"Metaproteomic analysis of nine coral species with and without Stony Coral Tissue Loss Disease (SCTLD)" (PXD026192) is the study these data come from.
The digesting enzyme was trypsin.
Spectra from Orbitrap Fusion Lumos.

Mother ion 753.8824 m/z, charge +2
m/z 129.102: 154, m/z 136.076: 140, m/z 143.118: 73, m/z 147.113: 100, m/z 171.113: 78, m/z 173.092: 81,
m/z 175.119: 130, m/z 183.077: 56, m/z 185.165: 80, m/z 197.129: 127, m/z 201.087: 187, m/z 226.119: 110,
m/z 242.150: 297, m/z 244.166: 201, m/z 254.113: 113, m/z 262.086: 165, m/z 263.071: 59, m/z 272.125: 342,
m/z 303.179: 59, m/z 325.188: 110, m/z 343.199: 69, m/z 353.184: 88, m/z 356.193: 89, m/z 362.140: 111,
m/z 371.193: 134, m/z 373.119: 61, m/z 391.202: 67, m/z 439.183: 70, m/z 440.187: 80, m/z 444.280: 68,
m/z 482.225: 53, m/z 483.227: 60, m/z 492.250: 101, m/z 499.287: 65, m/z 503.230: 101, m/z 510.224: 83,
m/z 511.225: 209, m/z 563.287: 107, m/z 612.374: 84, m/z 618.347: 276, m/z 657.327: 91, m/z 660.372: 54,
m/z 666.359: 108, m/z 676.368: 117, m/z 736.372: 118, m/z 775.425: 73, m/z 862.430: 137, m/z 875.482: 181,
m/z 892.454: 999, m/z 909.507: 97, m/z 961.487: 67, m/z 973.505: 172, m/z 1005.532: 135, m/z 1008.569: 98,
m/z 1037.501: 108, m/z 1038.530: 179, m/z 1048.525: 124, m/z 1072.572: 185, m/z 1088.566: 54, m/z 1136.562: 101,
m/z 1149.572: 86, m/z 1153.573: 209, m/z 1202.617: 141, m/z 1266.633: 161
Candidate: EAAVVDM[+15.9949]VLATM[+15.9949]PK (0.99)
Molecular formula: C64H111N15O22S2
Mass error: +2.2 ppm
Bond coverage: 10 of 13
Residues whose order the peaks leave open: E1-A2, D6-V8
Labelled peaks: y1 (147.11), y2 (244.17), y3 (391.20), y4 (492.25), y5 (563.29), y6 (676.37), y9 (1037.50), y10 (1136.56), b2 (201.09), b3 (272.13), b4 (371.19), y1-H2O (129.10), y5-CH4SO (499.29), y6-CH4SO (612.37), y9-CH4SO (973.51), y10-CH4SO (1072.57), b2-H2O (183.08), b3-H2O (254.11), b4-H2O (353.18), a2 (173.09), a4 (343.20), int AAV (242.15), int VDM[+15.9949] (362.14)